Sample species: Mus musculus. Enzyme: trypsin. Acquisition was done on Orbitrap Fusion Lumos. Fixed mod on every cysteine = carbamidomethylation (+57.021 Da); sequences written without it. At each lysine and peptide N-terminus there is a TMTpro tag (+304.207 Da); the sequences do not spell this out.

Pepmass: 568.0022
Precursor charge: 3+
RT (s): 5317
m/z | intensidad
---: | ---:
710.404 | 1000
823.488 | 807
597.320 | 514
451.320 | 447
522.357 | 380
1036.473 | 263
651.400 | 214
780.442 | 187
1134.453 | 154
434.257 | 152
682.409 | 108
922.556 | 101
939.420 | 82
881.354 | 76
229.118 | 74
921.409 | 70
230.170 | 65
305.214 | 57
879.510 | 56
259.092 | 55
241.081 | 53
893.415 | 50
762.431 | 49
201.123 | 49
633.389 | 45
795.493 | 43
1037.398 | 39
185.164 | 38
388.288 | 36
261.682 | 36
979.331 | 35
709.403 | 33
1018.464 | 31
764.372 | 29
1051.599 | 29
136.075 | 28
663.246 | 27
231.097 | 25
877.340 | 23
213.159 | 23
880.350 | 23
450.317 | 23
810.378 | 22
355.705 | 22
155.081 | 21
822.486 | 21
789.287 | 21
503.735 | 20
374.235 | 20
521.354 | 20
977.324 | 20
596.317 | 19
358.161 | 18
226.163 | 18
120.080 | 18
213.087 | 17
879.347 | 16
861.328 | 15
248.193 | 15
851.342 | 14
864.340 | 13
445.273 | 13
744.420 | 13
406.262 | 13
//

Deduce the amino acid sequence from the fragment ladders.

Precursor record: m/z 568.0022 | charge 3+ | neutral mass 1700.985 Da.

Stepping through the y ions from the C-terminus, beginning from water plus a proton (19.018):
y1 451.320: +432.302 = K(+304.21)
y2 522.357: +71.037 = A
y3 651.400: +129.043 = E
y4 780.442: +129.042 = E
y5 879.510: +99.068 = V
Mass difference, last y ion to MH+: 822.48 = residues left unassigned

b series read N-terminus first; origin at a proton (1.007):
b1 434.257: +433.250 = E with the terminal +304.21
b2 597.320: +163.063 = Y
b3 710.404: +113.084 = L/I
b4 823.488: +113.084 = L/I
b5 922.556: +99.068 = V
b6 1051.599: +129.043 = E
What remains between the final b ion and the whole peptide (MH+, less water)? 632.38 = residues left unassigned

This spectrum was matched to EYILVEEAK, which has a computed mass of 1700.985 Da. The masses do not tell L from I, so that choice is not read from the ladders.

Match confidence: 0.99
Fragment assignments: {"imm. Y": 136.075, "internal LV-CO": 185.164, "internal VE-CO": 201.123, "internal LV": 213.159, "y1++": 226.163, "internal VE": 229.118, "internal EE-CO": 231.097, "internal EE-H2O": 241.081, "internal EE": 259.092, "y2++": 261.682, "intact tag": 305.214, "internal VEE": 358.161, "a1": 406.262, "b1": 434.257, "y1": 451.320, "y2": 522.357, "b2": 597.320, "y3-H2O": 633.389, "y3": 651.400, "a3": 682.409, "b3": 710.404, "y4-H2O": 762.431, "y4": 780.442, "a4": 795.493, "b4": 823.488, "y5": 879.510, "b5": 922.556, "b6": 1051.599}